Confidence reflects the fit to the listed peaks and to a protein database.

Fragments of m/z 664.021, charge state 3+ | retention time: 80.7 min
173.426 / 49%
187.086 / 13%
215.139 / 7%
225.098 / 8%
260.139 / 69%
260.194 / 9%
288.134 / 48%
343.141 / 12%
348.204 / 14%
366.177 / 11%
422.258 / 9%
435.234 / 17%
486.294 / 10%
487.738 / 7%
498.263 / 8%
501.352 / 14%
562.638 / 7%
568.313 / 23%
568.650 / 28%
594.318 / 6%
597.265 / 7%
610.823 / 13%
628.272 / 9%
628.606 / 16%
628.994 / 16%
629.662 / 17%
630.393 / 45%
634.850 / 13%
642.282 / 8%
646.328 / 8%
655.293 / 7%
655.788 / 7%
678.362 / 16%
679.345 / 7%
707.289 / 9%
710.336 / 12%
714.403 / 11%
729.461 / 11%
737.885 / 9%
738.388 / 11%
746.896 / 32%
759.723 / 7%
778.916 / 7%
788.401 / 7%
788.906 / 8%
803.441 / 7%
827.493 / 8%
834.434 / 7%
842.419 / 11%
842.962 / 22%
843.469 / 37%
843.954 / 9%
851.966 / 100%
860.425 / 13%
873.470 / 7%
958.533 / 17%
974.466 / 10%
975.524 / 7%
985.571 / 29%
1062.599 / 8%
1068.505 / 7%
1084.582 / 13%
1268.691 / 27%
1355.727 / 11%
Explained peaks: y_4 at 501.352, y_5 +E at 630.393, y_6 +V at 729.461, y_7 2+ +N at 422.258, y_8 +D at 958.533, y_11 +PNV at 1268.691, y_11 2+ at 634.850, y_12 +S at 1355.727, y_12 2+ at 678.362, y_13 2+ +H at 746.896, y_14 2+ +L at 803.441, y_15 2+ +P at 851.966, y_15 3+ at 568.313, b_2 +TW at 288.134, b_4 +PL at 498.263, y_13-H2O 2+ at 737.885, y_13-NH3 2+ at 738.388, y_15-H2O 2+ at 842.962, a_2 at 260.139, internal-HS at 225.098, internal-PLH at 348.204, internal-PLHS at 435.234, internal-PLHSPN at 646.328, y_15 3+ iso1 at 568.650, y_15-H2O 2+ iso1 at 843.469
Best candidate: TWPLHSPNVDNVEVVRK, 99%
Elemental formula: C89H140N26O26
Theoretical neutral mass: 1989.0432 Da
Matched intensity: 59%
Backbone bonds with an ion: 10 of 16
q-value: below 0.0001
Protein: Large ribosomal subunit protein bL19 (rplS, C0D0S0)
Protein positions: 94-110
Precursor neutral mass: 1989.041 Da

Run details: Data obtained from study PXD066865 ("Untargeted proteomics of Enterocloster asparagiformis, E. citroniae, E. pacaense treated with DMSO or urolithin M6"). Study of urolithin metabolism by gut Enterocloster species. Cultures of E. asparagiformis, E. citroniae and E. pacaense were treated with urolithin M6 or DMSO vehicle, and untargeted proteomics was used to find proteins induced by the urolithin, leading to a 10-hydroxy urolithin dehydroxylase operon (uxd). Sample conditions: material: cell lysate; treatment: vehicle (DMSO); time: 4 h. Protease for the digest: trypsin. Mass spectrometer: Orbitrap Fusion.